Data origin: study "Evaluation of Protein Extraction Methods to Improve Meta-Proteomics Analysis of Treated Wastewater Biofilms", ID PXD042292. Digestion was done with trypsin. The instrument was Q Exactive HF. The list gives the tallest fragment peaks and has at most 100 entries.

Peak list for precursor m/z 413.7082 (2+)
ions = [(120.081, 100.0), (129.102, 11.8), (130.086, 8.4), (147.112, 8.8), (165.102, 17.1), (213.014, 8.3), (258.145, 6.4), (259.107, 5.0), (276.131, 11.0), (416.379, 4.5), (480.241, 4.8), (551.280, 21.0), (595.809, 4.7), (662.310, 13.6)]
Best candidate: FQAGFEK - very likely, 95%
Mods: none | Molecular formula: C39H55N9O11 | Precursor error: -0.3 ppm | Bonds covered: 3 of 6 | Measured neutral mass: 825.402 Da
Assignments:
m/z 120.081: immonium F
m/z 129.102: y1-H2O
m/z 130.086: y1-NH3
m/z 147.112: y1
m/z 258.145: y2-H2O
m/z 259.107: b2-NH3
m/z 276.131: b2
m/z 480.241: y4
m/z 551.280: y5
m/z 662.310: y6-NH3